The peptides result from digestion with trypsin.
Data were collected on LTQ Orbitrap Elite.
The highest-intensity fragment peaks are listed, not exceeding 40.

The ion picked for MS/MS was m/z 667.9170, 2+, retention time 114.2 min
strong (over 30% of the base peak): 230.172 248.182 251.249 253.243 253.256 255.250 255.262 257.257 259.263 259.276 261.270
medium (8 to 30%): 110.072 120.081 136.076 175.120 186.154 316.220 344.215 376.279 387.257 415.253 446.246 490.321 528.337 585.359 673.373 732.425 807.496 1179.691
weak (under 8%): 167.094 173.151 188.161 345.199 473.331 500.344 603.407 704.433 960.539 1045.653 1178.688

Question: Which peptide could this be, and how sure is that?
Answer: (+229.16)-NAIGFINK(+229.16) (prob. 99%)

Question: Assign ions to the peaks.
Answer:
ion	m/z
Imm-F	120.081
tag ion	230.172
a1	316.220
b1	344.215
y1	376.279
a2	387.257
b2	415.253
y2	490.321
a3	500.344
b3	528.337
b4	585.359
y3	603.407
a5	704.433
b5	732.425
y5	807.496

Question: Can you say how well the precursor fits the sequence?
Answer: The theoretical m/z is 667.9135, which gives an error of +5.3 ppm.